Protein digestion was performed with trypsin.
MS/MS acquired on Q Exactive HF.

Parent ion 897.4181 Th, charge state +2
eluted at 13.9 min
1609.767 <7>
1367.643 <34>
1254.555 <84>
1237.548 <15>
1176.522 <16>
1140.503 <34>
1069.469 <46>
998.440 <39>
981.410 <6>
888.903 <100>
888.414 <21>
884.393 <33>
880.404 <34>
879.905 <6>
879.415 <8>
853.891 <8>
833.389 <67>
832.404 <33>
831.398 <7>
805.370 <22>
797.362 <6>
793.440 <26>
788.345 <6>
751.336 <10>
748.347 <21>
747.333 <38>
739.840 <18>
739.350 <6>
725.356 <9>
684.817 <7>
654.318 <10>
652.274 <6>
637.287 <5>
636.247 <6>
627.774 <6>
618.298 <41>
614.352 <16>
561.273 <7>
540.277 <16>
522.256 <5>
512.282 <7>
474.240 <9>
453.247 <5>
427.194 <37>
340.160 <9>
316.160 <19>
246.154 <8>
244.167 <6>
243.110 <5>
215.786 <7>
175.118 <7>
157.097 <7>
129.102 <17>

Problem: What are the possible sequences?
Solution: SPNQLNAANHEGSGGNAR
Match confidence: very strong
Runners-up: none

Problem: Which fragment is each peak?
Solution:
- 157.097: a2+
- 175.118: y1+
- 243.110: internal NQ
- 246.154: y2+
- 340.160: internal PNQ
- 427.194: b4+
- 453.247: internal PNQL
- 474.240: y5+
- 512.282: a5+
- 540.277: b5+
- 561.273: y6+
- 618.298: y7+
- 627.774: y13++
- 637.287: b6-NH3+
- 654.318: b6+
- 725.356: b7+
- 739.350: y15-H2O++
- 739.840: y15-NH3++
- 747.333: y8+
- 748.347: y15++
- 805.370: y16++
- 853.891: y17++
- 884.393: y9+
- 888.414: parent-H2O++
- 888.903: parent-NH3++
- 981.410: y10-NH3+
- 998.440: y10+
- 1069.469: y11+
- 1140.503: y12+
- 1176.522: b11+
- 1237.548: y13-NH3+
- 1254.555: y13+
- 1367.643: y14+
- 1609.767: y16+

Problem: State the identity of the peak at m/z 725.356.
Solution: Assignment for m/z 725.356: b7+, i.e. the first 7 residues (SPNQLNA), charge 1+.